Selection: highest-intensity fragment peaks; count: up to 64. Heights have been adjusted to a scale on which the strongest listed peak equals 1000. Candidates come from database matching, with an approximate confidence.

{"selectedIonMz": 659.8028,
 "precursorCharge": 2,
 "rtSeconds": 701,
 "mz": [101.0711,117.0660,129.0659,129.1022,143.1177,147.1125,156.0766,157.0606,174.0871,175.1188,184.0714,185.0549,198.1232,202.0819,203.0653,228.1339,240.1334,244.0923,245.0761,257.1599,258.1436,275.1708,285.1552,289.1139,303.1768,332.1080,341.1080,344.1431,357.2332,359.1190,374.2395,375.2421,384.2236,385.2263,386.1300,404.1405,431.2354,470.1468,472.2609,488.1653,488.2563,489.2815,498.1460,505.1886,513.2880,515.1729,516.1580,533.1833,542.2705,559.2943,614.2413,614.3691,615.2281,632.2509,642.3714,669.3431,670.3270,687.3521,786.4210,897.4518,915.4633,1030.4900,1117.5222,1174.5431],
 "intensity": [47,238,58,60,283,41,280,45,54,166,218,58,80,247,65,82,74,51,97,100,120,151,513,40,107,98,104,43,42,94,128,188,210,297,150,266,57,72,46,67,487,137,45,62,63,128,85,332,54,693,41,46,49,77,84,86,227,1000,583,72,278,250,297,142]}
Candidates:
1. (cam)-SGSDEVQAGQQR (fairly high, 85%)
Mods: carbamidomethylation on the N-terminus
Calculated monoisotopic mass: 1317.5909 Da
Precursor mass error: +0.1 ppm
Explained intensity: 65%
Precursor neutral mass: 1317.591 Da
Order not shown by the fragments: none
Explained peaks:
immonium Q 101.07
a1 117.07
internal AG 129.07
a2 174.09
y1 175.12
b2-H2O 184.07
internal SD-H2O 185.05
b2 202.08
internal SD 203.07
internal VQ 228.13
internal DE 245.08
b3 289.11
y2 303.18
internal SDE 332.11
internal DEV 344.14
b4-H2O 386.13
b4 404.14
y3 431.24
y4 488.26
a5 505.19
b5-H2O 515.17
b5 533.18
y5-NH3 542.27
y5 559.29
b6-H2O 614.24
b6 632.25
y6-NH3 670.33
y6 687.35
y7 786.42
y8-H2O 897.45
y8 915.46
y9 1030.49
y10 1117.52
y11 1174.54

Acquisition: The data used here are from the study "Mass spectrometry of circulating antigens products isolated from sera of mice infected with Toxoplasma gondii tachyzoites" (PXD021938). Serum collected 60 h post-infection was depleted of antibodies with Protein G agarose, immunoprecipitated with anti-ESA mouse serum on Protein G beads, separated by 10% SDS-PAGE, and analysed by LC-MS/MS on a Q Exactive HF. The sample was digested using trypsin. Instrument for these spectra: Q Exactive HF.